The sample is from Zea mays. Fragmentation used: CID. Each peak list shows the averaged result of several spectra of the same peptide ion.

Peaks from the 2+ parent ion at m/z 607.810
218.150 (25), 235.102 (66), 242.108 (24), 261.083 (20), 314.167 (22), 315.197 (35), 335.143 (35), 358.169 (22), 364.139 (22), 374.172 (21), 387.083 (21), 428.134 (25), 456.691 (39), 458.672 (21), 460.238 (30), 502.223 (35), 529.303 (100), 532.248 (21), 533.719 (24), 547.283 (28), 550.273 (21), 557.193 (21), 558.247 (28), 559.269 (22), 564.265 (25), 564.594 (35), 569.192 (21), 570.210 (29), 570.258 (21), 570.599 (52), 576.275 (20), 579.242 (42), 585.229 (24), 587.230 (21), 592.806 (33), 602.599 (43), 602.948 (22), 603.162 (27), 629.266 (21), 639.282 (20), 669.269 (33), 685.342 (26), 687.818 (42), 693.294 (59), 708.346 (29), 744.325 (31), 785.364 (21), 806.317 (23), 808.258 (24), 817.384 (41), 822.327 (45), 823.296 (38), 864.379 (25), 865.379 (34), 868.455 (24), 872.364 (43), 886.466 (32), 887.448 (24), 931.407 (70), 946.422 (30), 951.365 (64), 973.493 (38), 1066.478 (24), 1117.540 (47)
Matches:
  PGSSSGNVPGISR (probable)
Chemical formula: C49H83N17O19
Matched peaks: 529.303 is y5+ | 886.466 is y9+ | 973.493 is y10+ | 1117.540 is y12+ | 559.269 is y12++ | 242.108 is b3+ | 587.230 is b7+ | 868.455 is y9-H2O+ | 550.273 is y12-H2O++ | 570.210 is b7-NH3+ | 669.269 is b8-NH3+